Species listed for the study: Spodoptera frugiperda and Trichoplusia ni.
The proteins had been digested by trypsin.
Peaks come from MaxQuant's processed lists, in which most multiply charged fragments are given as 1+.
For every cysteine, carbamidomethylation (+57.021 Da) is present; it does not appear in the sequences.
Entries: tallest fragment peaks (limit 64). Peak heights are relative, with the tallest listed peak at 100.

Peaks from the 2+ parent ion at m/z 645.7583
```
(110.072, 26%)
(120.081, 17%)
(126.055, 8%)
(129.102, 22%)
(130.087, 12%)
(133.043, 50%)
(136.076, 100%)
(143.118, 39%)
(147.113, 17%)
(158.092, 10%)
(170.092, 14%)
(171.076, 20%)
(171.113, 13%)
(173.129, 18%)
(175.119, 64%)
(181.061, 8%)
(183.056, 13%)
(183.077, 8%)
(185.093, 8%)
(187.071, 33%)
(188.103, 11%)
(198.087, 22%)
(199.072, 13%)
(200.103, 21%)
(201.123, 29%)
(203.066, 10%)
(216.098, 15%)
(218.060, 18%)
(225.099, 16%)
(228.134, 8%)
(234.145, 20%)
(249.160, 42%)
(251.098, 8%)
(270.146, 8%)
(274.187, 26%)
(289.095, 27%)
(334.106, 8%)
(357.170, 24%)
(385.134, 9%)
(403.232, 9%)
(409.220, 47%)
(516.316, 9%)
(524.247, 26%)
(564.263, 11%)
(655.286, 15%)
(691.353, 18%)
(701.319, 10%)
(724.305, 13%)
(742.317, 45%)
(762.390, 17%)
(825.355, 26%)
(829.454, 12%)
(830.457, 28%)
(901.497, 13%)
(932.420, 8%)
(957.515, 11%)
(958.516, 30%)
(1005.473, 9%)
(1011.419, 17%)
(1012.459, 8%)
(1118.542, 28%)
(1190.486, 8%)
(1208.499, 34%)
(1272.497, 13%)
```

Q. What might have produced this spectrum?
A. QSGEM[Oxidation]SMDSFR
Confidence in the match: high, 99%

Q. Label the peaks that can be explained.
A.
- Imm-F, 120.081
- y1-NH3, 158.092
- y1, 175.119
- a2, 188.103
- b2-H2O, 198.087
- b2-NH3, 199.072
- b2, 216.098
- internal GEM[Oxidation], 334.106
- b4-NH3, 385.134
- y3, 409.220
- y4, 524.247
- y5, 655.286
- y6-H2O, 724.305
- y6, 742.317
- y7-CH4SO, 825.355
- y9-CH4SO, 1011.419